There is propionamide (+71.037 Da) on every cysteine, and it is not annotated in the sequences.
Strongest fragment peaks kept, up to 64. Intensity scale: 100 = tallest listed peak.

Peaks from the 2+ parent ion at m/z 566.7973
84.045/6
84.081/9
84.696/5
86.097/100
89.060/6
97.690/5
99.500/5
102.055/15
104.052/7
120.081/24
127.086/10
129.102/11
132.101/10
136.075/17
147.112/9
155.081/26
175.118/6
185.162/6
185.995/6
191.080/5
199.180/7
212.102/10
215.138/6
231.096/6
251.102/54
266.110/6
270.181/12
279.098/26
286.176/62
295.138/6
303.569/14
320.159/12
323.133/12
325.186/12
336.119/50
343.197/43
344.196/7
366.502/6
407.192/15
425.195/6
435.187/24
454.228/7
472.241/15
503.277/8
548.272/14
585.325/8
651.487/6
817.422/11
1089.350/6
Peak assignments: 84.05 = imm E-H2O, 86.10 = imm L/I, 102.06 = imm E, 127.09 = int. GP-CO, 132.10 = y1, 136.08 = imm Y, 155.08 = int. GP, 212.10 = int. GPG, 251.10 = a2, 270.18 = int. GVL, 279.10 = b2, 286.18 = y3, 320.16 = int. YGV, 325.19 = y4-H2O, 336.12 = b3, 343.20 = y4, 407.19 = a4, 435.19 = b4, 454.23 = y5-H2O, 472.24 = y5, 548.27 = b5, 585.33 = y6
Peptide matches:
  DYGVLLEGPGL (99%)
Molecular formula: C52H81N11O17
Theoretical neutral mass: 1131.5812 Da
Mass error: -1.0 ppm
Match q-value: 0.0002
Source protein: Thioredoxin-dependent peroxide reductase, mitochondrial (PRDX3, P35705)
Location: 172-182
Neutral mass: 1131.580 Da
Termini: one end was not made by the enzyme
Residues the ladder does not order: D1-Y2, P9-G10

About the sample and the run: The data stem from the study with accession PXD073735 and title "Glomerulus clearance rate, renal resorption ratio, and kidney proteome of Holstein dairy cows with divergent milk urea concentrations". Sample organism: Bos taurus. Sample details: strain: German Holstein; material: kidney cortex and medulla; medium: total mixed ration, 15% crude protein. Proteolytic enzyme: trypsin. Tandem mass spectra were obtained on Q Exactive HF.